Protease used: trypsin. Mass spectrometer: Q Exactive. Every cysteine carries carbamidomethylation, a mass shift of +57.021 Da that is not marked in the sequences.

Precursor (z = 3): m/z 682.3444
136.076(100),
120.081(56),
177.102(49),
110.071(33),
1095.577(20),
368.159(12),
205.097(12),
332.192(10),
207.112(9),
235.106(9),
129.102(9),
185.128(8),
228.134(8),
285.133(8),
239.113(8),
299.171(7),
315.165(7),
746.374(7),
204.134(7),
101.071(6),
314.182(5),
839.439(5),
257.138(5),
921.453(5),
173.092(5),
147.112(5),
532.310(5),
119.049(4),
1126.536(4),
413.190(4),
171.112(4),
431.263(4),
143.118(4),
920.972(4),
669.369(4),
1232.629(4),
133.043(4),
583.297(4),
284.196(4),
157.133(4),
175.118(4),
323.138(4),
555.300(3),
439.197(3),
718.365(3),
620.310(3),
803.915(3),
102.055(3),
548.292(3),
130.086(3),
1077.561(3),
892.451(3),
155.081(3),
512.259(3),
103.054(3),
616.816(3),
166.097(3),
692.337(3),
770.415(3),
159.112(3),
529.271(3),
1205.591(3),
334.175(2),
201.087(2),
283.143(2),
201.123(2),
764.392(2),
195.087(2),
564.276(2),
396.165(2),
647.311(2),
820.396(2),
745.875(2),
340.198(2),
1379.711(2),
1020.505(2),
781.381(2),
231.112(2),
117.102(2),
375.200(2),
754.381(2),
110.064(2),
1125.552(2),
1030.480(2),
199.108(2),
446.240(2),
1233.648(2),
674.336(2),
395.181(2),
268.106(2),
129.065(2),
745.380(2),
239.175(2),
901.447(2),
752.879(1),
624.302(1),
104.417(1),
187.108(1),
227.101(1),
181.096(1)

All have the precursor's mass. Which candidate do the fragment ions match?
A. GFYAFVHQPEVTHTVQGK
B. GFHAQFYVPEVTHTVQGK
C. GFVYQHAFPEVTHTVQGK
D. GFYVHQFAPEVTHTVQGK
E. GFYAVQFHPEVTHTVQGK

It is E, GFYAVQFHPEVTHTVQGK. Series b and y, matched ions: 16 for A, 14 for B, 12 for C, 14 for D and 20 for E.

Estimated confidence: very strong
Assigned peaks: y1 (147.112), y2 (204.134), y3 (332.192), y4 (431.263), y5 (532.310), y6 (669.369), y7 (770.415), y10 (1095.577), y10++ (548.292), y11 (1232.629), y11++ (616.816), y12 (1379.711), y13++ (754.381), y14++ (803.915), y15++ (839.439), y16++ (920.972), b2 (205.097), b3 (368.159), b4 (439.197), b16++ (921.453), y1-H2O (129.102), y1-NH3 (130.086), y2-NH3 (187.108), y3-H2O (314.182), y3-NH3 (315.165), y10-H2O (1077.561), y13-H2O++ (745.380), y13-NH3++ (745.875), b9-NH3 (1030.480), a2 (177.102), int AV-CO (143.118), int AV (171.112), int PE-CO (199.108), int VT (201.123), int YA-CO (207.112), int PE (227.101), int VQ (228.134), int YA (235.106), int TH (239.113), int FH-CO (257.138), int FH (285.133), int AVQ (299.171), int YAV (334.175), int VQF (375.200), int QFH (413.190), int AVQF (446.240), int VQFH (512.259), int PEVTH (564.276), immonium Q (101.071), immonium E (102.055), immonium H (110.071), immonium F (120.081), immonium Y (136.076)